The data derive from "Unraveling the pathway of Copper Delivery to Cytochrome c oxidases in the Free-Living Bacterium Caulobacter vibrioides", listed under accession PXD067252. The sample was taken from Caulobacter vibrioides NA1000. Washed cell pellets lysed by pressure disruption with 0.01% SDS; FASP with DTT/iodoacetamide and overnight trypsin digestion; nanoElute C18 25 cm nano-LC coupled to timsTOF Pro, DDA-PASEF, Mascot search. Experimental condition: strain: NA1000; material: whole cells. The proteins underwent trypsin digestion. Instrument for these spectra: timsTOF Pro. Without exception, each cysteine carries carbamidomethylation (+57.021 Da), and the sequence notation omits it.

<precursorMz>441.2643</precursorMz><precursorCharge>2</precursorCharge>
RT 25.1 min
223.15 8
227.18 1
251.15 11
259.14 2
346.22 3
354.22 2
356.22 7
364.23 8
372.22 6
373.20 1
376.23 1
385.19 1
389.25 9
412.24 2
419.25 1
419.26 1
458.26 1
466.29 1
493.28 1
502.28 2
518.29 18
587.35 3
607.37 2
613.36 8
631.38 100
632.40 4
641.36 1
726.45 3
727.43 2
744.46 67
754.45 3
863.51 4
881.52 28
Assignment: HLLEITR, 99%
Elemental formula: C39H68N12O11
Precursor error: +1.1 ppm
Backbone bonds with an ion: 4 of 6
Protein match: FtsZ-localized protein C (fzlC, A0A0H3C3S1)
Position in protein: 187-193
Species: Caulobacter vibrioides
Neutral mass: 880.514 Da
Interpreted peaks:
389.25  y3
518.29  y4
631.38  y5
744.46  y6
251.15  b2
493.28  b4
259.14  y2-NH3
372.22  y3-NH3
726.45  y6-H2O
727.43  y6-NH3
346.22  b3-H2O
881.52  prec
227.18  int. LL
356.22  int. LLE